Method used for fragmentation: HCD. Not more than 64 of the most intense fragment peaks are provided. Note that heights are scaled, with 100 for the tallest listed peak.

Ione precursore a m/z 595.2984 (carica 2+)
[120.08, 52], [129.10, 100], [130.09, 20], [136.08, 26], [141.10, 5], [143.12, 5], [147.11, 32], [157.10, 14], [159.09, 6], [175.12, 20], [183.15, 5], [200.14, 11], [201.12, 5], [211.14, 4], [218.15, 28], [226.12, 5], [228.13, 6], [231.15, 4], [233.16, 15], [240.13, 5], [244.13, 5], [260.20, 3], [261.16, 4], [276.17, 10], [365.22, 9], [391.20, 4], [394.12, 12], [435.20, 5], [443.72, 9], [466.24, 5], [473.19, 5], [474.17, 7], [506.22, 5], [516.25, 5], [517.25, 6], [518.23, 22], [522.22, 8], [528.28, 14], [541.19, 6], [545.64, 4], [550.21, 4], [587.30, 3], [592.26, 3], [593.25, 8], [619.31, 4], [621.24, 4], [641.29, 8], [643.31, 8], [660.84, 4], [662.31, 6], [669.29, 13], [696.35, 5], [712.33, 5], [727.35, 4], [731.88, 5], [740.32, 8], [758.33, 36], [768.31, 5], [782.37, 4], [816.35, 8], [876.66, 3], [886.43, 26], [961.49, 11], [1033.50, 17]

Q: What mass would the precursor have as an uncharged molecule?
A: With 1.00728 as the proton mass, (m/z − 1.00728) × 2 = 1188.582 Da.

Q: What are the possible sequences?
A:
  (carb)-LFKDDYFAK | 99%

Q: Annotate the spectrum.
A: 147.11 is y1 | 218.15 is y2 | 365.22 is y3 | 528.28 is y4 | 643.31 is y5 | 758.33 is y6 | 886.43 is y7 | 443.72 is y7 2+ | 1033.50 is y8 | 517.25 is y8 2+ | 157.10 is b1 | 662.31 is b5 | 130.09 is y1-NH3 | 200.14 is y2-H2O | 201.12 is y2-NH3 | 740.32 is y6-H2O | 435.20 is y7-NH3 2+ | 129.10 is a1 | 276.17 is a2 | 244.13 is internal-KD | 391.20 is internal-FKD | 394.12 is internal-DDY | 506.22 is internal-FKDD | 522.22 is internal-KDDY | 541.19 is internal-DDYF | 120.08 is imm F | 136.08 is imm Y

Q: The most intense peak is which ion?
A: m/z 129.10 represents a1, namely the first residue (L), charge 1+, minus CO.